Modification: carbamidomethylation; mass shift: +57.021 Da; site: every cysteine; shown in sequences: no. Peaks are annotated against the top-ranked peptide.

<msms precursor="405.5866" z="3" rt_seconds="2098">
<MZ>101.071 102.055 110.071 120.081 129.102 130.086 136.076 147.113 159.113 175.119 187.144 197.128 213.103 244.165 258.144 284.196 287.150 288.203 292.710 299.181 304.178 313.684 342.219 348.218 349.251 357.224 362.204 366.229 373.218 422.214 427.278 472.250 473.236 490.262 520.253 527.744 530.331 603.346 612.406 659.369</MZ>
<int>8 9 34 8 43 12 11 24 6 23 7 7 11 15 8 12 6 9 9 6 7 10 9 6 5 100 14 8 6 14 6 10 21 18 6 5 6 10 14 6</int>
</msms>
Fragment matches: 129.102 -> b2++ | 147.113 -> y1 | 473.236 -> y4-NH3 | 490.262 -> y4 | 362.204 -> y3 | 612.406 -> b5 | 130.086 -> y1-NH3 | 472.250 -> y4-H2O | 603.346 -> y5 | 102.055 -> immonium E | 258.144 -> y2-NH3 | 101.071 -> immonium Q | 427.278 -> b7++
Candidate: KKLEIIQSQK
Confidence: confident, 99%
Alternative assignments: none
PTMs: none
Elemental formula: C54H99N15O16
Error: -1.2 ppm
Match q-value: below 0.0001
Protein match: Tyrosine-protein phosphatase non-receptor type 6 (Ptpn6, P29351)
Protein positions: 521-530
Species: Mus musculus
Precursor neutral mass: 1213.738 Da

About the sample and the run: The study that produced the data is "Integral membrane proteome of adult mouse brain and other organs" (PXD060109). Sample organism: Mus musculus. The sample: genotype: wild type; material: spleen; extract: integral membrane fraction (carbonate-extracted); time: adult. Peptides were generated by digestion with trypsin.